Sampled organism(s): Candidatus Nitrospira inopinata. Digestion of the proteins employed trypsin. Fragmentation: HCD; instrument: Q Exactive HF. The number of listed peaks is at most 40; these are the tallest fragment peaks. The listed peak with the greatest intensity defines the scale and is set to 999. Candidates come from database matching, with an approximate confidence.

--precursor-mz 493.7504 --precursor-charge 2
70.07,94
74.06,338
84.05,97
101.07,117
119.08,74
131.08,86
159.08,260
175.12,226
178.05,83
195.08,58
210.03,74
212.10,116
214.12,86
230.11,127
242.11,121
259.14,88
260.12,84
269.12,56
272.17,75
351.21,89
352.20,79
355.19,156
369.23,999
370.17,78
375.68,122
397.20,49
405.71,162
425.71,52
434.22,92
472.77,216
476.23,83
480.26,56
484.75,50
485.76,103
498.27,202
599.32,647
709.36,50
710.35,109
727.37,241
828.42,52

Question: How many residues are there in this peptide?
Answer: 9 residues.

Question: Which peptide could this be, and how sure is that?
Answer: TGTQTEPPR (prob. 99%)

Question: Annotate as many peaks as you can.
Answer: 70.07 (imm(P)) | 74.06 (a1) | 84.05 (imm(E-H2O)) | 101.07 (imm(Q)) | 131.08 (a2) | 159.08 (b2) | 175.12 (y1) | 212.10 (TQ-H2O internal) | 230.11 (TQ internal) | 242.11 (b3-H2O) | 260.12 (b3) | 272.17 (y2) | 352.20 (y3-NH3) | 355.19 (y6-H2O 2+) | 369.23 (y3) | 370.17 (b4-H2O) | 405.71 (y7-H2O 2+) | 434.22 (y8-H2O 2+) | 480.26 (y4-H2O) | 484.75 (precursor-H2O 2+) | 498.27 (y4) | 599.32 (y5) | 709.36 (y6-H2O) | 710.35 (y6-NH3) | 727.37 (y6) | 828.42 (y7)

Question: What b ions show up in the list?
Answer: b2 and b3.

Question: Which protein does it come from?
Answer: Uncharacterized protein (NITINOP_3230, A0A0S4KY77), residues 68 to 76.